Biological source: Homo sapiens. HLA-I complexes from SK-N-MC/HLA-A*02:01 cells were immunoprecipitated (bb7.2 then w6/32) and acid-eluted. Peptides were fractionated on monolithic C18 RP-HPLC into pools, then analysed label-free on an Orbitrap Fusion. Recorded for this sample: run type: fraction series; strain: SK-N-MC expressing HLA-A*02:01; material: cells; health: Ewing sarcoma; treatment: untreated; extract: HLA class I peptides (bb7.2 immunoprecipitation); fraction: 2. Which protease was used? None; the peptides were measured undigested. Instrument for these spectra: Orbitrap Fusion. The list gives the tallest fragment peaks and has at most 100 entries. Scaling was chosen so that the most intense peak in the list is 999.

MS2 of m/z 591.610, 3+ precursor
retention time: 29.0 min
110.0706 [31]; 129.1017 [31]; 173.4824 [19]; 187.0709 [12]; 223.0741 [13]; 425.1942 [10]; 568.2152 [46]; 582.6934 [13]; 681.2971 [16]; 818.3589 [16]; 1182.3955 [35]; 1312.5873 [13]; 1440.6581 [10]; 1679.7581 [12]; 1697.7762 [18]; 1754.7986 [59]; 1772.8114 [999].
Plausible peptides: {"(pyro)-QFGHDIHHTAGQAGKEG": "probable"}
Formula: C76H109N25O25; Theoretical neutral mass: 1771.8026 Da; Intensity explained: 87%; Bonds covered: 6 of 16; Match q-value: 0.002; Species: Homo sapiens; Order not fixed by the main ion series: Q1-D5, H8-Q12, A13-G14, K15-E16
Fragment matches: 110.0706 imm. H, 187.0709 y2-H2O+, 568.2152 b5+, 681.2971 b6+, 818.3589 b7+, 1312.5873 b12+, 1440.6581 b14+, 1679.7581 b16-H2O+, 1697.7762 b16+, 1772.8114 precursor+